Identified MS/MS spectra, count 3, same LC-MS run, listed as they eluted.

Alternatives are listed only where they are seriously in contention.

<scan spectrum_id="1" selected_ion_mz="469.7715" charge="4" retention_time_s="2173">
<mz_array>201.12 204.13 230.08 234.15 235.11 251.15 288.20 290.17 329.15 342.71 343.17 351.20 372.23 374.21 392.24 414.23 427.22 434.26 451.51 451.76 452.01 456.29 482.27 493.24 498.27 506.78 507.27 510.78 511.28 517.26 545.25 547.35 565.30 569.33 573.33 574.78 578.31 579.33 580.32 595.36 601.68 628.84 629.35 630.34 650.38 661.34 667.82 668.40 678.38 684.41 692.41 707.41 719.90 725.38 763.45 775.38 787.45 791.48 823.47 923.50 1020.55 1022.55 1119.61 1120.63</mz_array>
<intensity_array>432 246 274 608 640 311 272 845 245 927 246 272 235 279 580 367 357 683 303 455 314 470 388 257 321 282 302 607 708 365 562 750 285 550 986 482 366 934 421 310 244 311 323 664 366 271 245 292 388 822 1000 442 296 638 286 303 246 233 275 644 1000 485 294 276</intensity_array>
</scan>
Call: APIRPDIVNDVHISISK via the M+2 peak
Confidence: very strong
Alternatives: n/a
Chemical formula: C83H140N24O25; Explained intensity: 34%; Bonds covered: 9 of 16; Measured neutral mass: 1875.057 Da (M+2 peak)
Assignments:
| m/z | ion |
|---|---|
| 234.15 | y2 |
| 329.15 | int VND |
| 342.71 | y6^2 |
| 392.24 | y7^2 |
| 434.26 | y4 |
| 451.51 | y16^4 |
| 451.76 | y16^4 iso1 |
| 452.01 | y16^4 iso2 |
| 482.27 | int IRPD |
| 498.27 | y9-17^2 |
| 506.78 | y9^2 |
| 547.35 | y5 |
| 569.33 | y15^3 |
| 579.33 | int PIRPD |
| 601.68 | y16^3 |
| 684.41 | y6 |
| 692.41 | int PIRPDI |
| 763.45 | b7 |

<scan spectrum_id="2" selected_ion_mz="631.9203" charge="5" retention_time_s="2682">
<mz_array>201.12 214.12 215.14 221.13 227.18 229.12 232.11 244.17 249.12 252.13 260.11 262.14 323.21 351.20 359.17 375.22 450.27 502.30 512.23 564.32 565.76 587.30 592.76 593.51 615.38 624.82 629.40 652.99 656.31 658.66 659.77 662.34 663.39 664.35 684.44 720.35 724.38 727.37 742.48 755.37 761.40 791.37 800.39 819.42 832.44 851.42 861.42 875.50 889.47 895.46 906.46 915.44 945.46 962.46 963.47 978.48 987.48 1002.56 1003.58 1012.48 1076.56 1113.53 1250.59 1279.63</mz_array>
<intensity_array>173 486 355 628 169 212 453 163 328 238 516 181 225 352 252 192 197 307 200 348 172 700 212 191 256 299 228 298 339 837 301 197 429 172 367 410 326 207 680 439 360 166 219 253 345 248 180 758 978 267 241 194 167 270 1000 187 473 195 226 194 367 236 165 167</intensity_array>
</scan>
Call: EAGFPPGVVN[+0.9840]VIPGYGHTAGSAITHHPDIDK via the M+1 peak
Confidence: strong
Alternatives: EAGFPPGVVNVIPGYGHTAGSAITHHPDIDK via the M+2 peak - very weak
Deamidation and a 13C precursor both add about 1 Da.
Chemical formula: C142H212N38O44; Explained intensity: 30%; Bonds covered: 9 of 30; Measured neutral mass: 3154.565 Da (M+1 peak)
Assignments, assuming the first:
| m/z | ion |
|---|---|
| 252.13 | int PPG |
| 262.14 | y2 |
| 351.20 | int PPGV |
| 375.22 | y3 |
| 450.27 | int PPGVV |
| 512.23 | int PGYGH |
| 587.30 | y5 |
| 656.31 | b7 |
| 658.66 | y19^3 |
| 727.37 | a8 |
| 755.37 | b8 |
| 800.39 | y15^2 |
| 861.42 | y7 |
| 962.46 | y8 |
| 963.47 | y8 iso1 |
| 978.48 | y19-18^2 |
| 987.48 | y19^2 |

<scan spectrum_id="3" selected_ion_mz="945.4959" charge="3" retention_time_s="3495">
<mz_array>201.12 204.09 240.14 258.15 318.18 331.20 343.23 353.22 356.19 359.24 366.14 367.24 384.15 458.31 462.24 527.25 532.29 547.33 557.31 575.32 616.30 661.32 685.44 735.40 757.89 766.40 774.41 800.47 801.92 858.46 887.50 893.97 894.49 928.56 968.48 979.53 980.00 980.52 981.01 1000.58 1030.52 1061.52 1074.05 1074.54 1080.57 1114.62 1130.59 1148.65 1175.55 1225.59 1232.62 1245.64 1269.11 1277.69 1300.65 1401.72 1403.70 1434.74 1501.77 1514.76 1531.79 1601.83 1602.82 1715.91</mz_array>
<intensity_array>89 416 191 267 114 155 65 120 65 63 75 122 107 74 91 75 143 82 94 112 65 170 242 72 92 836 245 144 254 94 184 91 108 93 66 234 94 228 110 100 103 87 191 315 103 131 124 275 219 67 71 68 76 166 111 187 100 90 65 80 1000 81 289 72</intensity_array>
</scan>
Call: LGSLGFLSTGDALAPGNN[+0.9840]GYKDQVVALR
Confidence: strong
Alternatives: LGSLGFLSTGDALAPGN[+0.9840]NGYKDQVVALR - very weak
The site of the modification is ambiguous.
Chemical formula: C125H200N34O41; Mass error: +1.7 ppm; Explained intensity: 58%; Bonds covered: 17 of 27; Measured neutral mass: 2833.466 Da
Assignments, assuming the first:
| m/z | ion |
|---|---|
| 201.12 | int SL |
| 240.14 | b3-18 |
| 258.15 | b3 |
| 318.18 | int LGF |
| 353.22 | b4-18 |
| 359.24 | y3 |
| 384.15 | int PGNN[+0.9840] |
| 458.31 | y4 |
| 547.33 | a6 |
| 557.31 | b6-18 |
| 575.32 | b6 |
| 685.44 | y6 |
| 757.89 | y14-17^2 |
| 766.40 | y14^2 |
| 800.47 | y7 |
| 801.92 | y15^2 |
| 858.46 | y16^2 |
| 893.97 | y17^2 |
| 928.56 | y8 |
| 980.00 | y19^2 |
| 1030.52 | y20^2 |
| 1074.05 | y21^2 |
| 1074.54 | y21^2 iso1 |
| 1130.59 | y22^2 |
| 1148.65 | y10 |
| 1232.62 | y24^2 |
| 1434.74 | y13 |
| 1514.76 | y14-17 |
| 1531.79 | y14 |
| 1602.82 | y15 |
| 1715.91 | y16 |

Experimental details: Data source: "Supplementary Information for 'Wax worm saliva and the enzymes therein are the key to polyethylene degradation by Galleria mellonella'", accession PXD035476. The sample is from Galleria mellonella. The study asks whether wax worm (Galleria mellonella larva) saliva and its enzymes oxidize and depolymerize polyethylene. Saliva proteins were profiled by shotgun proteomics, and fractions from size exclusion and ion exchange chromatography were analysed to narrow down candidate oxidases. Proteins were proteolysed with trypsin. Instrument of acquisition: Q Exactive HF.